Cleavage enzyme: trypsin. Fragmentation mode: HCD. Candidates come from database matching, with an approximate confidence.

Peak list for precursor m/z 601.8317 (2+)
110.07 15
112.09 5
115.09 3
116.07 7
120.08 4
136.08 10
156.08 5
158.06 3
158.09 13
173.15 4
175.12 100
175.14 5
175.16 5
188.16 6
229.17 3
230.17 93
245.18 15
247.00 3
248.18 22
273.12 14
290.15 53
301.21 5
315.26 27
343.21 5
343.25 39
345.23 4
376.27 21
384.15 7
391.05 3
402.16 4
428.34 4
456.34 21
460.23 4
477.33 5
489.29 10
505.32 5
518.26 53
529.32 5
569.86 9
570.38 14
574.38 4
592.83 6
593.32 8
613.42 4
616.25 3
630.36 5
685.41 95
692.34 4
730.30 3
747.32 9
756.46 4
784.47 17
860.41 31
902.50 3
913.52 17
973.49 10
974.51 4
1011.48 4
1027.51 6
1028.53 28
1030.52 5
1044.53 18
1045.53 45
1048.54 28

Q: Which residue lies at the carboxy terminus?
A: Arginine, written R.

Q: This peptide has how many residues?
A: The peptide has 8 residues.

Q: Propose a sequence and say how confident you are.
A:
  (tmt)-ILNDVQ(deam)DR (firm)

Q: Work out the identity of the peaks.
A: y1 = 175.12, y2 = 290.15, y4 = 518.26, y6 = 747.32, y7 = 860.41, b1 = 343.25, b2 = 456.34, b3 = 570.38, b4 = 685.41, b5 = 784.47, b6 = 913.52, b7 = 1028.53, y1-NH3 = 158.09, y2-NH3 = 273.12, y3-NH3 = 402.16, y5-NH3 = 616.25, y6-NH3 = 730.30, a1 = 315.26, a2 = 428.34, p-H2O 2+ = 592.83, p-NH3 2+ = 593.32, R-NH3 immonium = 112.09, whole tag = 230.17

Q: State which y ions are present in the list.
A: y1, y2, y4, y6 and y7.

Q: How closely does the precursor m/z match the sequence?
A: The theoretical m/z is 601.8326, which gives an error of -1.4 ppm.